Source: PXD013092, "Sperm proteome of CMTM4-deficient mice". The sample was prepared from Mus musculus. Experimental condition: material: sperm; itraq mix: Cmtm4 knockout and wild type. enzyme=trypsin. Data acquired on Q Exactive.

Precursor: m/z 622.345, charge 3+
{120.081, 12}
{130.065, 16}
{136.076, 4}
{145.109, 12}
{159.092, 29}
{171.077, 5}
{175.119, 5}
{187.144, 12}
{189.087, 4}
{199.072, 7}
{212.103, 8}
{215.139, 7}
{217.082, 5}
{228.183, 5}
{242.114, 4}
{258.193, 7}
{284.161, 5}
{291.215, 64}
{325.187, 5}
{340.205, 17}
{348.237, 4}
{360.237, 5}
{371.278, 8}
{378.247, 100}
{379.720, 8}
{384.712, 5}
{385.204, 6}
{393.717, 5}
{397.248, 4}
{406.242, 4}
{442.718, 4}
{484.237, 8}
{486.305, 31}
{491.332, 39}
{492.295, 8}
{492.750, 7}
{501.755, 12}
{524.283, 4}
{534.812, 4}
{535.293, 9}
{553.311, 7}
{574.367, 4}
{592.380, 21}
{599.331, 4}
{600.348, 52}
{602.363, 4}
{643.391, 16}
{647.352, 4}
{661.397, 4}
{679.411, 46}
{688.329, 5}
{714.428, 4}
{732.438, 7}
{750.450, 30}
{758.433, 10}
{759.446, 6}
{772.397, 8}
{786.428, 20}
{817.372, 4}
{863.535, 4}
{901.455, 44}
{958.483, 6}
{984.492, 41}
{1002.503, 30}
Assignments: y1 +K(itraq4) 291.215; y2 +S 378.247; y3 +L 491.332; y4 +T 592.380; y5 +S 679.411; y6 +A 750.450; y7 +L 863.535; b1 +(itraq4)-L 258.193; b2 +L 371.278; b3 +D 486.305; b4 +N 600.348; b5 +W 786.428; b6 +D 901.455; b7 +T 1002.503; y2-H2O 360.237; y4-H2O 574.367; y5-H2O 661.397; y6-H2O 732.438; b7-H2O 984.492; a5 758.433; int. ST-H2O 171.077; int. TL-CO 187.144; int. ST 189.087; int. DT-H2O 199.072; int. TL 215.139; int. DT 217.082; imm W 159.092; tag ion 145.109
Top candidate: (itraq4)-LLDNWDTLASTLSK(itraq4) (very high, 99%)
Elemental formula: C78[13C]6H137N19[15N]2O26
Theoretical neutral mass: 1864.0186 Da
Matched intensity: 73%
Bonds covered: 13 of 13
Protein match: Apolipoprotein A-I (APOA1, P15497)
Stretches of unproven order: none